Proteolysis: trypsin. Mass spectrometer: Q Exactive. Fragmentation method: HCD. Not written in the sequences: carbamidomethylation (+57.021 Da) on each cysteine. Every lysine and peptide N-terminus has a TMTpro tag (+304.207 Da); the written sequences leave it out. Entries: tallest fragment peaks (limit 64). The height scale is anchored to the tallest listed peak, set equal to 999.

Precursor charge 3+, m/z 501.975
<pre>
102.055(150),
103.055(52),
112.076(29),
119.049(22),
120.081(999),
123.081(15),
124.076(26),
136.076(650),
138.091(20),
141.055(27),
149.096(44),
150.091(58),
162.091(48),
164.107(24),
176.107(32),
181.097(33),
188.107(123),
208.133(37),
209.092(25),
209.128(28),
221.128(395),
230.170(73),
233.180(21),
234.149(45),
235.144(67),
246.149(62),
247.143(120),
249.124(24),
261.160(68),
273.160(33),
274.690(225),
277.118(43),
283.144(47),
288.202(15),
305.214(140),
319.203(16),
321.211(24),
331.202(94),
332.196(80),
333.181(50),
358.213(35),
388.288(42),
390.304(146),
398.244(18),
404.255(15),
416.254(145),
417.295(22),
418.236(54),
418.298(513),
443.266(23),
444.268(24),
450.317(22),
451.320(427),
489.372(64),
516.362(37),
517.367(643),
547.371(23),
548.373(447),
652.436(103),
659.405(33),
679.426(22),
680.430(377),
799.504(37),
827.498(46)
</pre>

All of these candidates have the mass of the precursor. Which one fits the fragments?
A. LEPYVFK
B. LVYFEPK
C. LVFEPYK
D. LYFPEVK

Candidate B. Compare the matched b and y ions: 2 for A, 7 for B, 3 for C and 3 for D.

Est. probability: 98%
Fragment annotation:
451.320 y1
548.373 y2
274.690 y2++
418.298 b1
517.367 b2
680.430 b3
827.498 b4
659.405 y3-H2O
390.304 a1
489.372 a2
652.436 a3
799.504 a4
249.124 int(FE-CO)
277.118 int(FE)
102.055 imm(E)
120.081 imm(F)
136.076 imm(Y)
305.214 whole tag